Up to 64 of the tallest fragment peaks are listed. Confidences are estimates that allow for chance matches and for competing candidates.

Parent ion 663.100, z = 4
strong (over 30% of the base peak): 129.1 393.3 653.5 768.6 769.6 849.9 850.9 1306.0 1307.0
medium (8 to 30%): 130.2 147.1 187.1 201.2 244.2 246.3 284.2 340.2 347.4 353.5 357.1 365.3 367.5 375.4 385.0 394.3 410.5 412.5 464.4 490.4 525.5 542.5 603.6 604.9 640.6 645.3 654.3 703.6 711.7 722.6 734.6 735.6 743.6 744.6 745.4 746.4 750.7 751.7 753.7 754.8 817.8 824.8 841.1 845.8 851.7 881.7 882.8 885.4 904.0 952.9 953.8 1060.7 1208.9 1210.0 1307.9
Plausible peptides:
- KPADLQ[+0.9840]NLAPGTHPPFITFNNEVK | moderate, 75%
- KPADLQN[+0.9840]LAPGTHPPFITFNNEVK | very weak, 20%
The fragments leave the site open.
Protein: Chloride intracellular channel protein (CLIC4, A0A0B8RZN4); Organism: Sus scrofa; Precursor neutral mass: 2648.371 Da
Peak identities for the leading candidate: 147.1 [y1] | 246.3 [y2] | 375.4 [y3] | 603.6 [y5] | 750.7 [y6] | 1208.9 [y10] | 1306.0 [y11] | 653.5 [y11++] | 849.9 [y15++] | 885.4 [y16++] | 412.5 [b4] | 525.5 [b5] | 768.6 [b7] | 385.0 [b7++] | 881.7 [b8] | 952.9 [b9] | 769.6 [b7 M+1] | 953.8 [b9 M+1] | 1210.0 [y10 M+1] | 1307.0 [y11 M+1]

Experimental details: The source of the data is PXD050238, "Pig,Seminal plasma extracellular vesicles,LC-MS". Sample: Sus scrofa domesticus. Sample details: strain: Yorkshire; material: seminal plasma extracellular vesicles; extract: ultracentrifugation-isolated vesicles, urea lysis, FASP trypsin digest. The protease used was trypsin. Fragmentation: HCD; instrument: Orbitrap Fusion. The fragment scans are low resolution (about ±0.5 m/z).